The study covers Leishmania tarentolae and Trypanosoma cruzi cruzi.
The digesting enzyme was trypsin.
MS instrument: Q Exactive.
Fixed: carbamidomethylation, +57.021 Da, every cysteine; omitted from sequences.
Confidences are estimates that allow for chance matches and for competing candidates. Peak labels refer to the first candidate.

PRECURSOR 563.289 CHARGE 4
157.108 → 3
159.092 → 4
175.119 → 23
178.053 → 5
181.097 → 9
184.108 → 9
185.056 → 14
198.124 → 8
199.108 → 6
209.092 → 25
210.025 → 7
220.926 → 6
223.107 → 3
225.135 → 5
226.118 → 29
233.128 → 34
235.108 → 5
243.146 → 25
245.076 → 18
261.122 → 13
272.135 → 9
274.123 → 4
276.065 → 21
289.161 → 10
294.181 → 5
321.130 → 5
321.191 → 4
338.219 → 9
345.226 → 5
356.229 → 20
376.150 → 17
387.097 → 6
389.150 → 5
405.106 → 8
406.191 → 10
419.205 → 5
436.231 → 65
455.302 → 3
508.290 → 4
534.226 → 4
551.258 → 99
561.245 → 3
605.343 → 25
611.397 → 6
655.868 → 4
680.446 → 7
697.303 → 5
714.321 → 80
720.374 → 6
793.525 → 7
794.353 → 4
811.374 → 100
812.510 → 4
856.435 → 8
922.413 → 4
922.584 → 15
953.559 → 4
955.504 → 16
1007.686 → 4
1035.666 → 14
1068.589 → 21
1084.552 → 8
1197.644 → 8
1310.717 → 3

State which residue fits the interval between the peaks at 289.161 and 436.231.
A residue mass of 147.068, that of phenylalanine (F), matches the observed gap of 147.070.

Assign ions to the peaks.
  175.119 y(1) +R
  289.161 y(2) +N
  436.231 y(3) +F
  551.258 y(4) +D
  714.321 y(5) +Y
  811.374 y(6) +P
  406.191 y(6)++
  243.146 b(2) +NK
  356.229 b(3) +L
  455.302 b(4) +V
  611.397 b(5) +R
  922.584 b(8) +PTL
  1035.666 b(9) +L
  1310.717 b(11) +CD
  655.868 b(11)++
  157.108 y(1)-H2O
  272.135 y(2)-NH3
  419.205 y(3)-NH3
  534.226 y(4)-NH3
  794.353 y(6)-NH3
  922.413 y(7)-H2O
  225.135 b(2)-H2O
  226.118 b(2)-NH3
  338.219 b(3)-H2O
  181.097 internal PT-H2O
  199.108 internal PT
  233.128 internal PY-CO
  245.076 internal DE
  261.122 internal PY
  274.123 internal LC
  276.065 internal CD
  376.150 internal PYD
  387.097 internal CDE-H2O
  389.150 internal LCD
  405.106 internal CDE

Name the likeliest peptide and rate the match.
NKLVRPTLLCDEPYDFNR - 99%

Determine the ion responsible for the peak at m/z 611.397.
The peak at m/z 611.397 is b(5): the first 5 residues (NKLVR), charge 1+.